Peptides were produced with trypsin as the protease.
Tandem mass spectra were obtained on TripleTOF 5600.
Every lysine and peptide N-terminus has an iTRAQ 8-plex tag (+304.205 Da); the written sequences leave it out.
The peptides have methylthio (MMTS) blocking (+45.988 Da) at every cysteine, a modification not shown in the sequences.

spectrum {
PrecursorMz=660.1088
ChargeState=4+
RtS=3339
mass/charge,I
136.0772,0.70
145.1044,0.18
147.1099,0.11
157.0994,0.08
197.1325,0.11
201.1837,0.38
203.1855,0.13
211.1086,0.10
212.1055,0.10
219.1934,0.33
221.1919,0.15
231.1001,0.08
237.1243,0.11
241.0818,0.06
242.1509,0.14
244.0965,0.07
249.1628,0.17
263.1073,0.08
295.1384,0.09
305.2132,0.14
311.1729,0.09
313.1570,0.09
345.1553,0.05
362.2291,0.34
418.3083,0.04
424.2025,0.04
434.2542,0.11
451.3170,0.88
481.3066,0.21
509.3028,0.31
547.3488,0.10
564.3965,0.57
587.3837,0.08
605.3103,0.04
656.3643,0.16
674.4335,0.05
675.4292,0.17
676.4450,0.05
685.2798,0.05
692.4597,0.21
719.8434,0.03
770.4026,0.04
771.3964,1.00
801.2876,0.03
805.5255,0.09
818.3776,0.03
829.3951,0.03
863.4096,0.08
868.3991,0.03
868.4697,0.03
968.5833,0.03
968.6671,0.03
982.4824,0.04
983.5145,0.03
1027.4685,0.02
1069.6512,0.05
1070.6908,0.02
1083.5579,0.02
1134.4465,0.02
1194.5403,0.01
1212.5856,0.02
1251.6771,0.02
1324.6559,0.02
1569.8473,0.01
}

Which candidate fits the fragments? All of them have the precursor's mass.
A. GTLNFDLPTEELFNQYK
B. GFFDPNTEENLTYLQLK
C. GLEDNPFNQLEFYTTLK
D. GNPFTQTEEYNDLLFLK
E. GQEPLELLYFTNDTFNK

Select B (GFFDPNTEENLTYLQLK). Matched ions (b and y): 2 for A, 11 for B, 3 for C, 3 for D and 2 for E.

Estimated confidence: 0.99
Marked peaks: 451.32 (y1), 564.40 (y2), 692.46 (y3), 1069.65 (y6), 362.23 (b1), 509.30 (b2), 656.36 (b3), 771.40 (b4), 982.48 (b6), 1083.56 (b7), 1212.59 (b8), 675.43 (y3-17), 481.31 (a2), 242.15 (int LQ), 685.28 (int PNTEEN), 136.08 (Imm-Y), 305.21 (cleaved tag)